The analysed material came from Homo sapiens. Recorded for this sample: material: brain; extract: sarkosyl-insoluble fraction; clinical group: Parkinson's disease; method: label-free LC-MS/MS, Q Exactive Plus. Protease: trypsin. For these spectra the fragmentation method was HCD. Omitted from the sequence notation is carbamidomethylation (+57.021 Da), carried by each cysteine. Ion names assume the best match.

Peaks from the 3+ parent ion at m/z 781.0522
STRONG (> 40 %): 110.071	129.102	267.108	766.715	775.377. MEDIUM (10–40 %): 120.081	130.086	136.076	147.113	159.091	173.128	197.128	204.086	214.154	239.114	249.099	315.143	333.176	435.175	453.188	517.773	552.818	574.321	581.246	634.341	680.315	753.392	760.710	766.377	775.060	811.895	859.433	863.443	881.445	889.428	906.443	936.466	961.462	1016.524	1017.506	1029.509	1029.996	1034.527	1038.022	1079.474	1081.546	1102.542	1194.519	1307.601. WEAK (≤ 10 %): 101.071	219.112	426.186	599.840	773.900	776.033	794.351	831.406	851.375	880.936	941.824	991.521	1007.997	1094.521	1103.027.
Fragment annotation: 101.071 = imm Q, 110.071 = imm H, 129.102 = y1-18, 130.086 = y1-17, 147.113 = y1, 159.091 = imm W, 239.114 = a2, 249.099 = b2-18, 267.108 = b2, 315.143 = WQ internal, 333.176 = y3, 426.186 = b7^2+, 435.175 = b3-18, 453.188 = b3, 517.773 = y9^2+, 574.321 = y10^2+, 581.246 = b4, 634.341 = y6, 680.315 = b5, 775.377 = precursor-17^3+, 794.351 = b6, 851.375 = b7, 889.428 = y8-17, 906.443 = y8, 936.466 = y17-17^2+, 1016.524 = y9-18, 1017.506 = y9-17, 1029.509 = y18-17^2+, 1038.022 = y18^2+, 1079.474 = b9, 1102.542 = y19^2+, 1194.519 = b10, 1307.601 = b11
Peptide: HEWQVNGLDDIKDR[Deamidated]STLGEK, fairly confident
Mods: citrullination on R14
Intensity explained: 64%
Bonds covered: 14 of 19
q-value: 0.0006
Source protein: Cofilin-2 (CFL2, Q9Y281)
Species: Homo sapiens
Measured neutral mass: 2340.135 Da